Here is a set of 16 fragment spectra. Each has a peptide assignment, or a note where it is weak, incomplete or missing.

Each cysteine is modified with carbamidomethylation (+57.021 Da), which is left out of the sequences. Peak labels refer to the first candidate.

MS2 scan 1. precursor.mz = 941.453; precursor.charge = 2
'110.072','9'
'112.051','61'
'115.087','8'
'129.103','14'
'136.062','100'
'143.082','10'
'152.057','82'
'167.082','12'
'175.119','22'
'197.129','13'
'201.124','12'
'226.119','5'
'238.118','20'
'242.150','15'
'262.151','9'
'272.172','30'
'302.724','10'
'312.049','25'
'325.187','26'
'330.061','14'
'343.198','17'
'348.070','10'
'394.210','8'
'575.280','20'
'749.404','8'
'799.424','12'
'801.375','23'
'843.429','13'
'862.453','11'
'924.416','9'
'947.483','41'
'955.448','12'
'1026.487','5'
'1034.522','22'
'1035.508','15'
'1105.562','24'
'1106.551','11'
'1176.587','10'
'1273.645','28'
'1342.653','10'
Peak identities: y1 +R (175.119), y2 +P (272.172), y9 (947.483), y10 +S (1034.522), y11 +A (1105.562), y12 +A (1176.587), y13 +P (1273.645), b2 +AA (143.082), b3 +V (242.150), b4 +T (343.198), y14-H3PO4 (1342.653), b4-H2O (325.187), a2 (115.087)
Peptide call: AAVTVS[+79.9663]PAASPTSTTTSPR
How sure: 99%
Next best: n/a
Modifications: phosphorylation on S6; Backbone bonds with an ion: 10 of 18; Organism: Neurospora crassa

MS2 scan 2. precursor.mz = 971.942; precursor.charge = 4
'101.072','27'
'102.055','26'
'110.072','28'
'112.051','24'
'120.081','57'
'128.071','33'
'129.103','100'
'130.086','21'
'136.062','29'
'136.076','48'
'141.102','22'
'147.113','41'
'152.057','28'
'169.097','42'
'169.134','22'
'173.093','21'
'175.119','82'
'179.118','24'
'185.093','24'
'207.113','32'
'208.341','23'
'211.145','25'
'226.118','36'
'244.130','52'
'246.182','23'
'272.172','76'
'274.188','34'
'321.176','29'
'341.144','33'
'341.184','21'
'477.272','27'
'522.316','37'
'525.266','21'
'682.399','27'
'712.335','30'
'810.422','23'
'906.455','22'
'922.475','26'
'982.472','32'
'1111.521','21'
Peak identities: y1 +R (175.119), y4 +PHI (522.316), y7 +SSN (810.422), y9 +GD (982.472), y10 +E (1111.521), y13^2+ +PSQ (712.335), a1 (101.072), int(NEP) (341.144), int(PDK) (341.184), Imm-E (102.055), Imm-H (110.072)
Peptide call: QGTES[+79.9663]PALATSSTPDKPASLAAGNEPSQEGDSSNPHIR
How sure: 25%
Next best: QGTESPALATSST[+79.9663]PDKPASLAAGNEPSQEGDSSNPHIR, probability 10%; QGTESPALATSSTPDKPAS[+79.9663]LAAGNEPSQEGDSSNPHIR, probability 5%
Same sequence; the site is what is uncertain.

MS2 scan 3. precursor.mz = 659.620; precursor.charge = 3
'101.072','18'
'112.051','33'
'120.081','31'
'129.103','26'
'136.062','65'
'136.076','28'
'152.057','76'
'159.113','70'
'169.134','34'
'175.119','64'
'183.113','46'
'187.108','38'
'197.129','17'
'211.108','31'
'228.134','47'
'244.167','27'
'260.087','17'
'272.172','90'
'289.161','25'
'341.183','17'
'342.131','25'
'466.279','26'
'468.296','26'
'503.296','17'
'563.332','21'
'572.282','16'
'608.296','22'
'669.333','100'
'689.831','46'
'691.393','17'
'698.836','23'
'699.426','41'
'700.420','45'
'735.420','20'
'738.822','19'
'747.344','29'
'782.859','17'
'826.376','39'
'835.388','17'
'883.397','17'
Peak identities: y1 +R (175.119), y3 +GG (289.161), y6 +PGE (572.282), y7 +P (669.333), y13^2+ (738.822), b2 +LN (228.134), y12-H3PO4^2+ (608.296), y13-H3PO4^2+ (689.831), y14-H3PO4^2+ (747.344), y15-H3PO4^2+ (782.859), y16-H3PO4^2+ (826.376), y17-H3PO4^2+ (883.397), b2-NH3 (211.108), Imm-Y (136.076)
Peptide call: LNSADYGYTRS[+79.9663]PPGEGGR
How sure: 90%
Next best: LNSADYGYT[+79.9663]RSPPGEGGR, probability 10%
Same sequence; the site is what is uncertain.
Modifications: phosphorylation on S11; Backbone bonds with an ion: 6 of 17; Organism: Neurospora crassa

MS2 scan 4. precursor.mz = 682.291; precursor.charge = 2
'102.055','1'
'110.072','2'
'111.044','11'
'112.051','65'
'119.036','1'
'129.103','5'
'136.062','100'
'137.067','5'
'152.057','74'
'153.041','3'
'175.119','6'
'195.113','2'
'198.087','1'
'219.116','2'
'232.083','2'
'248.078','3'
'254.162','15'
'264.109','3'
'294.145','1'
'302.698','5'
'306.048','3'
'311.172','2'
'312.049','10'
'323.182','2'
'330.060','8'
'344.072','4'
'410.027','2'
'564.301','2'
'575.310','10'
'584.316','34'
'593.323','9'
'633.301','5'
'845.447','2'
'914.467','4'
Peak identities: y1 +R (175.119), b2 +RP (254.162), y9-H3PO4 (845.447), b3-H3PO4 (323.182), prec-H3PO4^2+ (633.301)
Peptide call: RPS[+79.9663]TASIASAS[+79.9663]R
How sure: 30%
Next best: RPS[+79.9663]TASIAS[+79.9663]ASR, probability 30%; RPS[+79.9663]TAS[+79.9663]IASASR, probability 15%; RPS[+79.9663]T[+79.9663]ASIASASR, probability 10%
Same sequence; the site is what is uncertain.
Organism: Neurospora crassa

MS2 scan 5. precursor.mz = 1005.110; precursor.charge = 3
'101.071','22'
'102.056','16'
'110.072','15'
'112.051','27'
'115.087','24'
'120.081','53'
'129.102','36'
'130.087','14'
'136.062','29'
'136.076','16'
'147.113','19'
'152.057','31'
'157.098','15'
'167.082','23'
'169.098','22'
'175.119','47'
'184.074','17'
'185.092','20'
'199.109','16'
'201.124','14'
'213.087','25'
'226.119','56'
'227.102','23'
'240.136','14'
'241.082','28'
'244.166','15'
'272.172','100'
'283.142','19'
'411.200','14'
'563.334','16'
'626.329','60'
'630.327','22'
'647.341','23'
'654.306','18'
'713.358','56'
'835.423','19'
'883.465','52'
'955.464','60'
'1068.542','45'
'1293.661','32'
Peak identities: y1 +R (175.119), y2 +P (272.172), y5 +PQE (626.329), y6 +S (713.358), y8 +GL (883.465), y10 +GQ (1068.542), y12 +PQ (1293.661), y12^2+ (647.341), int(PS-CO) (157.098), int(PS-H2O) (167.082), int(PS) (185.092), int(EP-CO) (199.109), int(SL) (201.124), int(PQ) (226.119), int(EP) (227.102), int(PQG) (283.142), int(PQGQ) (411.200), Imm-Q (101.071), Imm-E (102.056), Imm-H (110.072), Imm-F (120.081), Imm-Y (136.076)
Peptide call: SGSSANM[+15.9949]YAHS[+79.9663]PSLFSPQGQGLSPQEPR
How sure: 30%
Next best: SGSSANM[+15.9949]YAHSPSLFS[+79.9663]PQGQGLSPQEPR, probability 15%; S[+79.9663]GSSANM[+15.9949]YAHSPSLFSPQGQGLSPQEPR, probability 15%; SGSS[+79.9663]ANM[+15.9949]YAHSPSLFSPQGQGLSPQEPR, probability 10%
Same sequence; the site is what is uncertain.

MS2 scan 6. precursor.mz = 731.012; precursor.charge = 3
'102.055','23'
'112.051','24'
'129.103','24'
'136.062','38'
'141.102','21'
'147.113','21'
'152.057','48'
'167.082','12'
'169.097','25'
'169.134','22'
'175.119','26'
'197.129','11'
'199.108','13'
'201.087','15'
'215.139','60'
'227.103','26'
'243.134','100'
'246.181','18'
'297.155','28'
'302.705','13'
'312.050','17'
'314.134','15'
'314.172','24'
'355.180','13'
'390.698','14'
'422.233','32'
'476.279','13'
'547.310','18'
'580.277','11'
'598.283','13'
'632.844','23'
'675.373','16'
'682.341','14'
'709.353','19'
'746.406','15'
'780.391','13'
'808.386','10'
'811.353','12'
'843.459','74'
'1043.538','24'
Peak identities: y1 +K (147.113), y2 +V (246.181), y5 +ATE (547.310), y6 +Q (675.373), y7 +A (746.406), y8 +P (843.459), y8^2+ (422.233), y10 +AE (1043.538), b2 +LE (243.134), b3 +A (314.172), y1-H2O (129.103), a2 (215.139), int(AP-CO) (141.102), int(AP) (169.097), int(PV-CO) (169.134), int(PV) (197.129), int(PE-CO) (199.108), int(EA) (201.087), int(PE) (227.103), int(PAQ) (297.155), int(PES) (314.134), int(PAQATE) (598.283), Imm-E (102.055)
Peptide call: LEAPESSAS[+79.9663]PVAEPAQATEVK
How sure: 80%
Next best: LEAPESS[+79.9663]ASPVAEPAQATEVK, probability 10%; LEAPES[+79.9663]SASPVAEPAQATEVK, probability 10%
Same sequence; the site is what is uncertain.
Organism: Neurospora crassa

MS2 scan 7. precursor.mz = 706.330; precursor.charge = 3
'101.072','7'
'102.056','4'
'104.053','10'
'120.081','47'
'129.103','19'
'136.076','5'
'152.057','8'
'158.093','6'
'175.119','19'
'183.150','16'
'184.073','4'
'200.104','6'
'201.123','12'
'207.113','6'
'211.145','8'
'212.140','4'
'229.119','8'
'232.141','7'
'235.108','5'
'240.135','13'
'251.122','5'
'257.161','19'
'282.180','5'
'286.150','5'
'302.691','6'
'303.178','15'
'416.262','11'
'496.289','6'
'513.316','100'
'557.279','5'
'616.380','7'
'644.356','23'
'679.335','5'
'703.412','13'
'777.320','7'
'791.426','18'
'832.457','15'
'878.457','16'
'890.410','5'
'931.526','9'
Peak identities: y1 +R (175.119), y2 +G (232.141), y3 +A (303.178), y4 +I (416.262), y5 +P (513.316), y5^2+ (257.161), y6 +M (644.356), y7 +F (791.426), y8 +S (878.457), y1-NH3 (158.093), y3-NH3 (286.150), y5-NH3 (496.289), b2-H2O (240.135), a1 (102.056), int(PI-CO) (183.150), int(SL) (201.123), int(SF-CO) (207.113), int(PI) (211.145), int(SF) (235.108), int(PIA) (282.180), Imm-M (104.053), Imm-F (120.081)
Peptide call: EKLES[+79.9663]NGGSGSLSFMPIAGR
How sure: 35%
Next best: EKLESNGGSGS[+79.9663]LSFMPIAGR, probability 30%; EKLESNGGS[+79.9663]GSLSFMPIAGR, probability 25%
Same sequence; the site is what is uncertain.
Organism: Neurospora crassa

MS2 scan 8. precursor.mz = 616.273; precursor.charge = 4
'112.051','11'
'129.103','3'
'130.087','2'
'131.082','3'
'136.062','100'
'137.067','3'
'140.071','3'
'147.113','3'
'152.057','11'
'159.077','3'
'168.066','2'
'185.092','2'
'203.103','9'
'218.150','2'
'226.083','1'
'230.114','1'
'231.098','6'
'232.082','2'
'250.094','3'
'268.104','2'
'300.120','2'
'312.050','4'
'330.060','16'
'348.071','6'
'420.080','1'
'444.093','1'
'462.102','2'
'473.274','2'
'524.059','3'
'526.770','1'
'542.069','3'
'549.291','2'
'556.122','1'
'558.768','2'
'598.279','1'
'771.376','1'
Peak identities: y1 +K (147.113), y2 +A (218.150), y5 +PSA (473.274), y12^2+ (598.279), b2 +TE (231.098), y1-H2O (129.103), y1-NH3 (130.087), y12-H3PO4^2+ (549.291), b3-H2O (300.120), a2 (203.103)
Peptide call: TESAAASGRTS[+79.9663]PAPSSGRAS[+79.9663]PSAAK
How sure: 20%
Next best: TES[+79.9663]AAASGRTSPAPSSGRAS[+79.9663]PSAAK, probability 15%; TESAAAS[+79.9663]GRTSPAPSSGRAS[+79.9663]PSAAK, probability 5%
Same sequence; the site is what is uncertain.

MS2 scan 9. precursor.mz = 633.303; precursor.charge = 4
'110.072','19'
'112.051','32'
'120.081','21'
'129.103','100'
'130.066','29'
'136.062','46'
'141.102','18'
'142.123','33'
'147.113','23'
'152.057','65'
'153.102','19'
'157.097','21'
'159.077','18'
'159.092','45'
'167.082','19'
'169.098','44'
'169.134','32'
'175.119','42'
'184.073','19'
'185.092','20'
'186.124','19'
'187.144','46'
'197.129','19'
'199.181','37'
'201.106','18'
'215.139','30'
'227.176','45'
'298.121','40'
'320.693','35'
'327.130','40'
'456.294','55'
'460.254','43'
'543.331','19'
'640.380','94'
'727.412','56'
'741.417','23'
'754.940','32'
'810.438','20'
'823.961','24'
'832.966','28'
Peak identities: y1 +R (175.119), y4 +PLA (456.294), y5 +S (543.331), y6 +P (640.380), y6^2+ (320.693), y14^2+ (754.940), b2 +LT (215.139), y16-H3PO4^2+ (832.966), b2-H2O (197.129), a2 (187.144)
Peptide call: LTGTS[+79.9663]PMSS[+79.9663]PIRPGYGKPSPLAR
How sure: 60%
Next best: LTGTS[+79.9663]PMS[+79.9663]SPIRPGYGKPSPLAR, probability 15%; LTGT[+79.9663]SPMSS[+79.9663]PIRPGYGKPSPLAR, probability 5%
Same sequence; the site is what is uncertain.
Organism: Neurospora crassa

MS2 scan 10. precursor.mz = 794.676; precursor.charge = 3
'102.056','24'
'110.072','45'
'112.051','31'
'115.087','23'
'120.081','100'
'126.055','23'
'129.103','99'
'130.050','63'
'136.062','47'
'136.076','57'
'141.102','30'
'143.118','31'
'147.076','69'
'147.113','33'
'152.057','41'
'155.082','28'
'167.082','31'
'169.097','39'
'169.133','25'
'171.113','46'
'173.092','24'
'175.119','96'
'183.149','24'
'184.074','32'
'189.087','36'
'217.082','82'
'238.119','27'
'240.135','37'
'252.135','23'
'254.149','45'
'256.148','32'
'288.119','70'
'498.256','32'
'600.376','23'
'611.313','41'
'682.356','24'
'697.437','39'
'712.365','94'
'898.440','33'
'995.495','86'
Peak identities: y1 +R (175.119), y5 (611.313), y6 +T (712.365), y7 +W (898.440), y8 +P (995.495), y8^2+ (498.256), b2 +SE (217.082), b3 +A (288.119), a2 (189.087), Imm-E (102.056), Imm-F (120.081)
Peptide call: SEAVT[+79.9663]PTT[+79.9663]PASANPWTSFTTR
How sure: 30%
Next best: SEAVT[+79.9663]PTTPAS[+79.9663]ANPWTSFTTR, probability 20%; SEAVTPTT[+79.9663]PAS[+79.9663]ANPWTSFTTR, probability 20%; SEAVT[+79.9663]PT[+79.9663]TPASANPWTSFTTR, probability 10%
Same sequence; the site is what is uncertain.

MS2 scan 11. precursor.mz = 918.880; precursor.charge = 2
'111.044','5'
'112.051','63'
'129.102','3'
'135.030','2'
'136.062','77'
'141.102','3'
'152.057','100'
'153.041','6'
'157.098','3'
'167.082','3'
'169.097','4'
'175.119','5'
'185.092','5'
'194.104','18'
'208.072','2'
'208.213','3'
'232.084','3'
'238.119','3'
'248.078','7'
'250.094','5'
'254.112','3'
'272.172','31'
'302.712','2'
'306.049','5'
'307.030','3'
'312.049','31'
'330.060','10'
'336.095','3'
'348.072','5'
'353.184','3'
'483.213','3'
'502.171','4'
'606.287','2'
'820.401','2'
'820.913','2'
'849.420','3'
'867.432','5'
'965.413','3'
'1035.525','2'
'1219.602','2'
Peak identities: y1 +R (175.119), y2 +P (272.172), y9 (965.413), y9^2+ (483.213), b2 +AP (169.097), b3 +S[+79.9663] (336.095), y9-H3PO4 (867.432), y11-H3PO4 (1035.525), y13-H3PO4 (1219.602), b3-H3PO4 (238.119), b5-H2O (502.171), b7-H3PO4 (606.287), a2 (141.102)
Peptide call: APS[+79.9663]PSPSPAPPSGSST[+79.9663]PR
How sure: 40%
Next best: APSPS[+79.9663]PSPAPPSGSST[+79.9663]PR, probability 15%; APS[+79.9663]PSPSPAPPSGS[+79.9663]STPR, probability 10%; APS[+79.9663]PSPSPAPPSGSS[+79.9663]TPR, probability 10%
Same sequence; the site is what is uncertain.

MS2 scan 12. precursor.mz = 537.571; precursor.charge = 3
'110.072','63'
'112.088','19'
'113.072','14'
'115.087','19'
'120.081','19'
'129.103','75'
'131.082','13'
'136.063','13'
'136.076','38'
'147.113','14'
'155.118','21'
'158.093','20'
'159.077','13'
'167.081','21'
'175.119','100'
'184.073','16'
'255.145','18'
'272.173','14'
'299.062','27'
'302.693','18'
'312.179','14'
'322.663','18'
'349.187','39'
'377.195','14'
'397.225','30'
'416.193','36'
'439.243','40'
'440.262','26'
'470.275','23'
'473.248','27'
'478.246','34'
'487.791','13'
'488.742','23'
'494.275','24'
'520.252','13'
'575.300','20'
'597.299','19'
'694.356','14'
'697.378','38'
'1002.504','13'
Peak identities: y1 +R (175.119), y3 +MA (377.195), y4 +T (478.246), y5 +P (575.300), b2 +AS (159.077), y1-NH3 (158.093), y6-H3PO4^2+ (322.663), y10-H3PO4 (1002.504), a2 (131.082), Imm-H (110.072), Imm-R-NH3 (112.088)
Peptide call: ASTNHSTGLS[+79.9663]PTMAR
How sure: 95%
Next best: n/a
Modifications: phosphorylation on S10; Backbone bonds with an ion: 5 of 14; Organism: Neurospora crassa

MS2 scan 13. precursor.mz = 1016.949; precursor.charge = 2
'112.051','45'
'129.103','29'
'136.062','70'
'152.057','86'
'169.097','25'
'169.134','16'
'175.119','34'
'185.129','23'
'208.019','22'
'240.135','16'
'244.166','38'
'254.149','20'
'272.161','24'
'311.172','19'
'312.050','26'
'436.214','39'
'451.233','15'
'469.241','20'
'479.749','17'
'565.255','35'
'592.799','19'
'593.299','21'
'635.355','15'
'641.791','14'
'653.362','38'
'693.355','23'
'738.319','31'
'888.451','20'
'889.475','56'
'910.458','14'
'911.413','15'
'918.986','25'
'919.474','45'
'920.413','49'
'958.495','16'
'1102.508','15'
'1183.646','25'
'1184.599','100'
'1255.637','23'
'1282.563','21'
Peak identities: y1 +R (175.119), y4 +SSS (436.214), y5 +E (565.255), y6 +K (693.355), y8 +PV (889.475), y11 +PES[+79.9663] (1282.563), y11^2+ (641.791), b2 +LA (185.129), b3 +S (272.161), y9-H3PO4 (958.495), y9-H3PO4^2+ (479.749), y11-H3PO4 (1184.599), y11-H3PO4^2+ (592.799), y12-H3PO4 (1255.637), y17-H3PO4^2+ (911.413), b3-H2O (254.149), b7-H3PO4 (653.362), a3 (244.166), int(AP) (169.097), y11-H3PO4^2+ 13C (593.299)
Peptide call: LASLS[+79.9663]QAPES[+79.9663]PVKESSSR
How sure: 85%
Next best: LAS[+79.9663]LSQAPES[+79.9663]PVKESSSR, probability 15%
Same sequence; the site is what is uncertain.
Modifications: phosphorylation on S5 and phosphorylation on S10; Backbone bonds with an ion: 8 of 17; Organism: Neurospora crassa

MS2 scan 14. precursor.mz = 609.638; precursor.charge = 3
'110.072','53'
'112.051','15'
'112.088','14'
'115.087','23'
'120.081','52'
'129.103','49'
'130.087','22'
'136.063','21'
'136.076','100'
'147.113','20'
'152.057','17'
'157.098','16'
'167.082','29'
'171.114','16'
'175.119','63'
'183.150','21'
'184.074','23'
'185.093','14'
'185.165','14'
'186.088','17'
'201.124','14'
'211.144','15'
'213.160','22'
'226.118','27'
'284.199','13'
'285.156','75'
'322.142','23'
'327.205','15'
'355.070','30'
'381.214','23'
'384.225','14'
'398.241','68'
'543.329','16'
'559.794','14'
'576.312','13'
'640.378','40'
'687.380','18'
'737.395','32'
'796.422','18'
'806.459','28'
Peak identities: y1 +R (175.119), y5 (543.329), y6 +P (640.378), y10^2+ (559.794), y8-H3PO4 (806.459), Imm-R-NH3 (112.088)
Peptide call: EGPQSPLLTPS[+79.9663]PGPLTR
How sure: 45%
Next best: EGPQSPLLT[+79.9663]PSPGPLTR, probability 30%; EGPQS[+79.9663]PLLTPSPGPLTR, probability 10%
Same sequence; the site is what is uncertain.
Organism: Neurospora crassa

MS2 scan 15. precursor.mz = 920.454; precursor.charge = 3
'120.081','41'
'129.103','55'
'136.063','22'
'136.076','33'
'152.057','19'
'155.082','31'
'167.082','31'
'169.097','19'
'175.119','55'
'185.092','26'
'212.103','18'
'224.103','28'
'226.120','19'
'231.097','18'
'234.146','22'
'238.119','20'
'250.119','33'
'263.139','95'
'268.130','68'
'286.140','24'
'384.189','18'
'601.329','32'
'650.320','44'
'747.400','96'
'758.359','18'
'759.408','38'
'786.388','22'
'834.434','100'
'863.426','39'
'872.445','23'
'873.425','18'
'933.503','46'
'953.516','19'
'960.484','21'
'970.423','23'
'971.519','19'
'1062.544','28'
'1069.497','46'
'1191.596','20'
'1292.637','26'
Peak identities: y1 +R (175.119), y7 (747.400), y8 +S (834.434), y9 +V (933.503), y10 +E (1062.544), y11 +E (1191.596), y12 +T (1292.637), b10 (970.423), b11 +V (1069.497), b10-H3PO4 (872.445), b11-H3PO4 (971.519), int(PST-H2O) (268.130), int(PST) (286.140)
Peptide call: KTTS[+79.9663]STAAAAVPSTITEEVSPSTSVTR
How sure: 25%
Next best: KTTSS[+79.9663]TAAAAVPSTITEEVSPSTSVTR, probability 25%; KTT[+79.9663]SSTAAAAVPSTITEEVSPSTSVTR, probability 15%; KTTSST[+79.9663]AAAAVPSTITEEVSPSTSVTR, probability 15%
Same sequence; the site is what is uncertain.

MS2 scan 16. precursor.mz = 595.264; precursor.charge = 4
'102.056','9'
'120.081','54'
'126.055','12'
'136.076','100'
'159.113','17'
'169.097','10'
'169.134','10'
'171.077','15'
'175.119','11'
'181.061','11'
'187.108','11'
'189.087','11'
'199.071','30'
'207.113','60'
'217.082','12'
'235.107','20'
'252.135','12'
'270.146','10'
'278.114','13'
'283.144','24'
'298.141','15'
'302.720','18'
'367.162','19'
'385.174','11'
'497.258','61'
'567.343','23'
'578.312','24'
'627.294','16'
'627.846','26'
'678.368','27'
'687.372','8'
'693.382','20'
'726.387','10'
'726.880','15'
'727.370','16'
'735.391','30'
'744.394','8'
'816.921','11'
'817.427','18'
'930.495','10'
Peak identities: y5 (497.258), y7 +PV (693.382), b2 +ES (217.082), y10-H3PO4 (930.495), y12-H2O^2+ (627.294), y14-H3PO4^2+ (687.372), y14-H2O^2+ (727.370), y15-H3PO4^2+ (744.394), b2-H2O (199.071), b3-H2O (298.141), b4-H3PO4 (385.174), a1 (102.056), a2 (189.087), int(SV-CO) (159.113), int(PA) (169.097), int(SV) (187.108), int(YN) (278.114), Imm-F (120.081), Imm-Y (136.076)
Peptide call: ESVS[+79.9663]FYNTVSRPAS[+79.9663]PVGGHRA
How sure: 60%
Next best: ESVSFY[+79.9663]NTVSRPAS[+79.9663]PVGGHRA, probability 10%
Same sequence; the site is what is uncertain.

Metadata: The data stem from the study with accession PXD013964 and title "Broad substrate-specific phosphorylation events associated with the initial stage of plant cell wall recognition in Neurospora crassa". Species sampled: Neurospora crassa. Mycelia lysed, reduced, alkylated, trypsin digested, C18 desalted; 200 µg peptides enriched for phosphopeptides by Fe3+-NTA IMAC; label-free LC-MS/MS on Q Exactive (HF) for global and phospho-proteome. Proteins were proteolysed with trypsin.